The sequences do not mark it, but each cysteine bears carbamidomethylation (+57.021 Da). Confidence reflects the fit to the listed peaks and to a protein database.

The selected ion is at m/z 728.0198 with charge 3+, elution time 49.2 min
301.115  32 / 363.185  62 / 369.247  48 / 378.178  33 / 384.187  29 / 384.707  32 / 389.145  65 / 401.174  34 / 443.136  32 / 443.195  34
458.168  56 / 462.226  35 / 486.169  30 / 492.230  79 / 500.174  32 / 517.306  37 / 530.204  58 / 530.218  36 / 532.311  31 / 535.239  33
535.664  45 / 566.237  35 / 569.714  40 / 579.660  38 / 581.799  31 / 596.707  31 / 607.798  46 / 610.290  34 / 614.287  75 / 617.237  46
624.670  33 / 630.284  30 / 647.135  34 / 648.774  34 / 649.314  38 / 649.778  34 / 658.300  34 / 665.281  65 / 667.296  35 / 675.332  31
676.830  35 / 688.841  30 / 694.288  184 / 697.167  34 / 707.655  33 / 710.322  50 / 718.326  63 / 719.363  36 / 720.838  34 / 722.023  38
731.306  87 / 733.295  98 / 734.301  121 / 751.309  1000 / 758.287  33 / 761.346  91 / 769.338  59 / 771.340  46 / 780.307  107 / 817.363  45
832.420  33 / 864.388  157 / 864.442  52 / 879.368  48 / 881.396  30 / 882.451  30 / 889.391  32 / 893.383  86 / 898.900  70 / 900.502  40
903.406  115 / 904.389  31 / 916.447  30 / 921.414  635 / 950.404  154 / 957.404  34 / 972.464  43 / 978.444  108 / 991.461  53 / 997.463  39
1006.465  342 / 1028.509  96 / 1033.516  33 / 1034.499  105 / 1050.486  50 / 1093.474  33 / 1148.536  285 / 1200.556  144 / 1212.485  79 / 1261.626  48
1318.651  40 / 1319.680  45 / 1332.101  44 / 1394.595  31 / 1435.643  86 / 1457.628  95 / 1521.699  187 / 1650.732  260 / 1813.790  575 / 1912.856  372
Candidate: AVVVYEKEDDLGLGSDEESK
Estimated confidence: very high, 99%
Next best: nothing close
PTMs: none | Elemental formula: C93H148N22O38 | Precursor mass error: +2.3 ppm | Bonds covered: 13 of 19 | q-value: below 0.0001 | Measured neutral mass: 2181.038 Da | Residues the ladder does not order: A1-V2, K7-D9, S15-D16, E18-K20
Ions assigned: y3 363.185 | y4 492.230 | y6 694.288 | y7 751.309 | y8 864.388 | y9 921.414 | y10 1034.499 | y14 1521.699 | y14^2 761.346 | y15 1650.732 | y16 1813.790 | y17 1912.856 | y18^2 1006.465 | b4 369.247 | b5 532.311 | b9 1033.516 | b10 1148.536 | b11 1261.626 | b12 1318.651 | y7-H2O 733.295 | y9-H2O 903.406 | y9-NH3 904.389 | y15-NH3^2 817.363 | y16-NH3^2 898.900 | y18-H2O^2 997.463 | precursor-H2O^3 722.023

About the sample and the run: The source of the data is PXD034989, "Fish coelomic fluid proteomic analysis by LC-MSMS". Protease: trypsin. Run on timsTOF Pro.